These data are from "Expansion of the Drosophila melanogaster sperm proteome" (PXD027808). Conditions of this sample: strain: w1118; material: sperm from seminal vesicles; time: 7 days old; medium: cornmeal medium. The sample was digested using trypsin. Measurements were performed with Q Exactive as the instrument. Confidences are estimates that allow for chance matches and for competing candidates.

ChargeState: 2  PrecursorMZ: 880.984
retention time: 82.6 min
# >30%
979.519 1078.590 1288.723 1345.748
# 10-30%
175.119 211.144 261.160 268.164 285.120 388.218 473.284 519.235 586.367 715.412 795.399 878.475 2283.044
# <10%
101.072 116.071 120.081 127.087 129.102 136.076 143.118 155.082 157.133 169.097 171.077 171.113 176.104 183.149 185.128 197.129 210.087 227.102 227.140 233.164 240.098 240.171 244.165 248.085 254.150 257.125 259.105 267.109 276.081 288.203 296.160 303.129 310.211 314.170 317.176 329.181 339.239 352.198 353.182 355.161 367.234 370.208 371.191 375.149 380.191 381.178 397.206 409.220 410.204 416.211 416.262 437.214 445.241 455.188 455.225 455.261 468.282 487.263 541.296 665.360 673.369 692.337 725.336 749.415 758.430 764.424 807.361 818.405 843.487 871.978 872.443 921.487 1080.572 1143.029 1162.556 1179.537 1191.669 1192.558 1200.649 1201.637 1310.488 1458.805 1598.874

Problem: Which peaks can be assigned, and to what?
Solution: 1345.748 [y12], 1288.723 [y11], 979.519 [y8], 1078.590 [y9], 878.475 [y7], 715.412 [y6], 473.284 [y4], 586.367 [y5], 175.119 [y1], 388.218 [a5], 285.120 [b4-18], 268.164 [int(LGP)], 211.144 [int(PI)], 183.149 [int(PI-28)], 871.978 [parent-18^2], 455.225 [b6-18], 1191.669 [y10], 303.129 [b4], 155.082 [int(GP)], 673.369 [y12^2], 136.076 [immonium Y], 1598.874 [y15-18], 288.203 [y2], 101.072 [immonium Q], 367.234 [int(GPIV)], 310.211 [int(PIV)], 665.360 [b8-18], 171.113 [int(GL)], 143.118 [int(GL-28)], 764.424 [b9-18], 758.430 [y14^2], 127.087 [int(GP-28)], 416.211 [b5], 416.262 [y3], 749.415 [y14-18^2], 329.181 [int(TGLG)]

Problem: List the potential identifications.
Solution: GSTGLGPIVTYELGQIR (confidence 0.99)

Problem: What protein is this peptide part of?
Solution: LP24076p (nis, Q9VQ22), residues 580 to 596.

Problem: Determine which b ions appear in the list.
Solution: b4 and b5.

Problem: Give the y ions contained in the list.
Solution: y1, y2, y3, y4, y5, y6, y7, y8, y9, y10, y11, y12 and y14.

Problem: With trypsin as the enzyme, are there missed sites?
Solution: No, none.